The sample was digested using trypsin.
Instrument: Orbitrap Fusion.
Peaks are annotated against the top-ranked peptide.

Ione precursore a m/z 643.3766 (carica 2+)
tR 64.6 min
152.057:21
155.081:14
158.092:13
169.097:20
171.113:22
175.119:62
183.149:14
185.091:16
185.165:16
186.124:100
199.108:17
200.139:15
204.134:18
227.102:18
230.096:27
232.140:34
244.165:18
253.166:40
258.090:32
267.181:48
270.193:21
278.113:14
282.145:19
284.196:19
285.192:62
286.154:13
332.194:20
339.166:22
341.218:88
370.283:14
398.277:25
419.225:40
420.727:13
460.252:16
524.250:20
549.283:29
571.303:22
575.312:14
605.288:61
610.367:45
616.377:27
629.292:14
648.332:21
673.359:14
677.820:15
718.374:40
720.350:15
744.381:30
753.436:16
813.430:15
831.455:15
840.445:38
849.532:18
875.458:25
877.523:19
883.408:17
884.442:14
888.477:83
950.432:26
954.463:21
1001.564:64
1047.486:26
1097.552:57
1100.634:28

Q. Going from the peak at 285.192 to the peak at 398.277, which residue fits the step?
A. The spacing of 113.085 matches leucine or isoleucine (L/I), whose residue mass is 113.084.

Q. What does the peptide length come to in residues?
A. 14 residues.

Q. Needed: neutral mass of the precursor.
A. In daltons, 1284.739, from (m/z − 1.00728) × 2.

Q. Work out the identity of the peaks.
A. y(2)+ +GK at 204.134 | y(4)+ +GA at 332.194 | y(5)+ +S at 419.225 | y(7)+ +GE at 605.288 | y(8)+ +I at 718.374 | y(9)+ +L at 831.455 | y(10)+ +G at 888.477 | y(11)+ +L at 1001.564 | y(12)+ +V at 1100.634 | b(2)+ +GK at 186.124 | b(3)+ +V at 285.192 | b(4)+ +L at 398.277 | b(2)-NH3+ at 169.097 | b(3)-H2O+ at 267.181 | a(4)+ at 370.283 | int(LGL) at 284.196 | int(GLIG) at 341.218

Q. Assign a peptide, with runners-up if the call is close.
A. GKVLGLIGESGAGK (prob. 0.99)

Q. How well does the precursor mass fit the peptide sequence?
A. Calculated m/z: 643.3774; error: -1.2 ppm.

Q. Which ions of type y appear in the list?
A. y2, y4, y5, y7, y8, y9, y10, y11 and y12.

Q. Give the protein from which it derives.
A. Peptide/nickel/opine uptake family ABC transporter, ATP-binding protein (SPO2998, Q5LP52, Ruegeria pomeroyi), residues 40 to 53.